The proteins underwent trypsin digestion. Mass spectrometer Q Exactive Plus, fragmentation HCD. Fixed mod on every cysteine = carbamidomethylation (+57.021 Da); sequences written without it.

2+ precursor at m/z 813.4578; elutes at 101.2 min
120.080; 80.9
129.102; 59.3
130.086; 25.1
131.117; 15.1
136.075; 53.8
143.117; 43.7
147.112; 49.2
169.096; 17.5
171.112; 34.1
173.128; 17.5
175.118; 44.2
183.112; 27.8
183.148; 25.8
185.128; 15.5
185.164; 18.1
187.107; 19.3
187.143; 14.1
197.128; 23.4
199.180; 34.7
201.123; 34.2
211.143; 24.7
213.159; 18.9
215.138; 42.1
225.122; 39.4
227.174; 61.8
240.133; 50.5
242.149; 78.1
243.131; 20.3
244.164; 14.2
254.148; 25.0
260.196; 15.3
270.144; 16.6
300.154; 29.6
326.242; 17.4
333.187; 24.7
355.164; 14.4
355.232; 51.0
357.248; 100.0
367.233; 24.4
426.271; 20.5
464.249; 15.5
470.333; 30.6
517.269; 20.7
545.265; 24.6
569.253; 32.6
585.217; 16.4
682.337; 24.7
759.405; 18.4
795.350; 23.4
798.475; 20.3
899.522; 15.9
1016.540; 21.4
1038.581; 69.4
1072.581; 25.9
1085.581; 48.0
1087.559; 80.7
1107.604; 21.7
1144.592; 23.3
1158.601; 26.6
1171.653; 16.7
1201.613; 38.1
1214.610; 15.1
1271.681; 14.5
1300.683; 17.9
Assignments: 175.118 = y1 +R | 333.187 = y3 +GT | 545.265 = y5 +PD | 759.405 = y7 +LT | 1016.540 = y10 +GSL | 1087.559 = y11 +A | 1144.592 = y12 +G | 1201.613 = y13 +G | 1300.683 = y14 +V | 227.174 = b2 +LI | 326.242 = b3 +V | 199.180 = a2
Leading candidate: LIVVGGAGSLLTPDGTR [90%]
Mods: none; Formula: C71H124N20O23; Calculated mass: 1624.9148 Da; Intensity explained: 20%; Cleavages seen: 10 of 16; Residues the ladder does not order: G8-L10, L11-T12, P13-D14, G15-T16